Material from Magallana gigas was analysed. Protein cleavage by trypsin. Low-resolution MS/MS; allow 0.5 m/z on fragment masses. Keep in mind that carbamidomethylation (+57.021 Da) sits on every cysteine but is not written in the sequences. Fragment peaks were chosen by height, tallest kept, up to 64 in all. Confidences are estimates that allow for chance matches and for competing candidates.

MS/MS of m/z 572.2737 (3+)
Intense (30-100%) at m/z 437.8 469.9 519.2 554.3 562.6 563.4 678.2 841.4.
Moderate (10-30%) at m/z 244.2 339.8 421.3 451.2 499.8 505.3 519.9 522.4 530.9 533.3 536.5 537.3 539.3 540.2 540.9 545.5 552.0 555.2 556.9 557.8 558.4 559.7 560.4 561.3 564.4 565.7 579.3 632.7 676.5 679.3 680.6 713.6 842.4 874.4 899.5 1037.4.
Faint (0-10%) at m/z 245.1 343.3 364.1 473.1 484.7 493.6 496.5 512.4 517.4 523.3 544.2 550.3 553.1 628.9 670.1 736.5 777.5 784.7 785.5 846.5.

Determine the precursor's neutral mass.
1713.799 Da, i.e. (m/z − 1.00728) × 3.

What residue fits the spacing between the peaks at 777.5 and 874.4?
Observed 96.9, residue mass 97.1, matched to proline (P).

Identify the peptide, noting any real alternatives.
{"VLHMACEPVVQSGCK": 0.99}

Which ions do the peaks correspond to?
mz,ion
339.8,y6++
364.1,y3
421.3,b7++
437.8,y8++
451.2,y4
469.9,b8++
519.2,b9++
579.3,y5
676.5,b12++
678.2,y6
679.3,y6 M+1
777.5,y7
841.4,b7
842.4,b7 M+1
874.4,y8
1037.4,b9

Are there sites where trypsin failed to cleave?
There are none.

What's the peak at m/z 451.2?
The identity of the m/z 451.2 peak is y4: the last 4 residues (SGCK), charge 1+.

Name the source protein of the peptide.
Golgi apparatus protein 1 (A0A8W8K097), residues 483 to 497; it is shared, with other genes numbering 2.

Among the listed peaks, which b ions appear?
b7, b8, b9 and b12.